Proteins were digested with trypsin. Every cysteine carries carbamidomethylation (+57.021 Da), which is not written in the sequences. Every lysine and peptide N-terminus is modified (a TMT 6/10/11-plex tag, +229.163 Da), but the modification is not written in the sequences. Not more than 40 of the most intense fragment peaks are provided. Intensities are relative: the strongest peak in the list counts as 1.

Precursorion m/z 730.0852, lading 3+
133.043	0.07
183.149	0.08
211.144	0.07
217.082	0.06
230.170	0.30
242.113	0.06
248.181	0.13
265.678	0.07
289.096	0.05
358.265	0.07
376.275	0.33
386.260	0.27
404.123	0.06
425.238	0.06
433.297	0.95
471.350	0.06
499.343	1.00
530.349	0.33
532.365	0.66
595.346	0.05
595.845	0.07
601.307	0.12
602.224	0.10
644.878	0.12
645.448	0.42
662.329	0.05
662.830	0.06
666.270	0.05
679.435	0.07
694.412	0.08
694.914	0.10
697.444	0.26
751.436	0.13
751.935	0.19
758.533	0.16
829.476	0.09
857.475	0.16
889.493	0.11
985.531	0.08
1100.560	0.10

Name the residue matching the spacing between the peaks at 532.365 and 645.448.
The spacing of 113.083 matches leucine or isoleucine (L/I), whose residue mass is 113.084.

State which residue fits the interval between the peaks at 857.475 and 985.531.
Gap of 128.056 observed, consistent with residue mass 128.059 for glutamine (Q).

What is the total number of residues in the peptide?
Its length is 17 residues.

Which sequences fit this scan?
GVLPTCQDTGTAIIVGK (firm)

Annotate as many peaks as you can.
mz,ion
133.04,immonium C(cam)
183.15,internal-LP-CO
211.14,internal-LP
217.08,internal-DT
230.17,tag ion
289.10,internal-CQ
358.27,a2
376.28,y1
386.26,b2
404.12,internal-CQD
433.30,y2
471.35,a3
499.34,b3
532.37,y3
602.22,internal-PTCQD
645.45,y4
679.44,b5-H2O
697.44,b5
758.53,y5
829.48,a6
857.48,b6
985.53,b7
1100.56,b8